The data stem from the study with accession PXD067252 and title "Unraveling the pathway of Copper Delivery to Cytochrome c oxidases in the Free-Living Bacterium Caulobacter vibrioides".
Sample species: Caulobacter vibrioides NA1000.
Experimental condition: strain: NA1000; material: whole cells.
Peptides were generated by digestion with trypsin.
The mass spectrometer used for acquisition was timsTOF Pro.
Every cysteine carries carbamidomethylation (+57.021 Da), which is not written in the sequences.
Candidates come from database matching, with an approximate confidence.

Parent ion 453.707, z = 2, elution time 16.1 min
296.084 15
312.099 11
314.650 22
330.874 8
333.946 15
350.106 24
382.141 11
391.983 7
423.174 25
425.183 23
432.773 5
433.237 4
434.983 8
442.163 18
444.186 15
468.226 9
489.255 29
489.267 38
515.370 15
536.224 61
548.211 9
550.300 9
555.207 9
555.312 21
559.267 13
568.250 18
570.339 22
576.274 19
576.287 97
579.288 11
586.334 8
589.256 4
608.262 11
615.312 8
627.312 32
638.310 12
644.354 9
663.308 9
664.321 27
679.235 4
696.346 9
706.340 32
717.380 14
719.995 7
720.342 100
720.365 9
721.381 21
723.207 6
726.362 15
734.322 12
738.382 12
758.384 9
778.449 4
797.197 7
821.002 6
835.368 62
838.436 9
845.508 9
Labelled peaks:
  489.255 y4
  576.287 y5
  720.342 y7
  835.368 y8
What it could be: {"ADGSSGWAR": "99%"}
Molecular formula: C37H55N13O14; Share of listed intensity explained: 27%; Protein: Cell division protein DipI (dipI, A0A0H3CDB6)